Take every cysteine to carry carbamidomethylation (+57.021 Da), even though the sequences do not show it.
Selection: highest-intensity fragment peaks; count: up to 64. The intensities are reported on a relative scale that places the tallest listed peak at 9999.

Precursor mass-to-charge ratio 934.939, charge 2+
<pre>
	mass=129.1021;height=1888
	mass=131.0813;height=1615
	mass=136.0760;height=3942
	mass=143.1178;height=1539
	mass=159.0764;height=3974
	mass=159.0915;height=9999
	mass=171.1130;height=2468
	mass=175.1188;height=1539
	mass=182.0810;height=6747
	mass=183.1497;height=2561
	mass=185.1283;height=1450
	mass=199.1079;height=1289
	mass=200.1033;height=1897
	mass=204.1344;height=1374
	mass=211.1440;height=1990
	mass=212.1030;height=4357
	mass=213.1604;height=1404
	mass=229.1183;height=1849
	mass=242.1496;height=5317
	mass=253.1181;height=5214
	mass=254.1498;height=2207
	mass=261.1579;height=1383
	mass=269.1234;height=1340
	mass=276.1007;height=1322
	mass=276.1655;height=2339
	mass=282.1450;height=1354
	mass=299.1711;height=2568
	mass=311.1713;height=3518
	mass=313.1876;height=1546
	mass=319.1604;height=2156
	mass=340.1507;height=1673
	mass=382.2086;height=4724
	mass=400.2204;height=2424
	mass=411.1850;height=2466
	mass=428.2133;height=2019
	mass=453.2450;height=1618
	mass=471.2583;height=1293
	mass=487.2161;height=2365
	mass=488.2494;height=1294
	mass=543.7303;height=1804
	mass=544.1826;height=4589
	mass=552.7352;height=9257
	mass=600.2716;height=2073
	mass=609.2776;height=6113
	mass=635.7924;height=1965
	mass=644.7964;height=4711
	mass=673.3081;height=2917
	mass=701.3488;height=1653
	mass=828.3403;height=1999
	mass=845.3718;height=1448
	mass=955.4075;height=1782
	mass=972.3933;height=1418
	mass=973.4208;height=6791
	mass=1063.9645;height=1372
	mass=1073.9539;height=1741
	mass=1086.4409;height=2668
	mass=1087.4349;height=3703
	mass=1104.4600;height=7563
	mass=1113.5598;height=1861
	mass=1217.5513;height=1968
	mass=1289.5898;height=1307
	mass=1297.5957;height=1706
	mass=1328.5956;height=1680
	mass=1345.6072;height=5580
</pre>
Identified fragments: 182.0810 (y1); 253.1181 (y2); 340.1507 (y3); 411.1850 (y4); 200.1033 (b2); 299.1711 (b3); 428.2133 (b4); 845.3718 (b8); 973.4208 (b9); 1104.4600 (b10); 1217.5513 (b11); 1345.6072 (b13); 282.1450 (b3-NH3); 828.3403 (b8-NH3); 955.4075 (b9-H2O); 1086.4409 (b10-H2O); 1087.4349 (b10-NH3); 400.2204 (a4); 242.1496 (int IAG); 313.1876 (int AGLA); 136.0760 (immonium Y)
First choice: QAVESSNEQMIAGLASAY
Chance of being right: 99%
Formula: C78H125N21O30S
Calculated monoisotopic mass: 1867.8622 Da
Matched intensity: 39%
Cleavages seen: 12 of 17
Neutral mass: 1867.863 Da
Residues the ladder does not order: Q1-A2, S5-E8, A12-G13

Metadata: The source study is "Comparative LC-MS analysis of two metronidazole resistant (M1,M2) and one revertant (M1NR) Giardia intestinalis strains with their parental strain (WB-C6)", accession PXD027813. Sample species: Giardia lamblia ATCC 50803. Recorded for this sample: material: trophozoite cells; medium: TYI-S-33; strain: WB-C6; genotype: parental, metronidazole sensitive. Digestion protease: trypsin. Spectra were recorded on Q Exactive Plus using HCD fragmentation.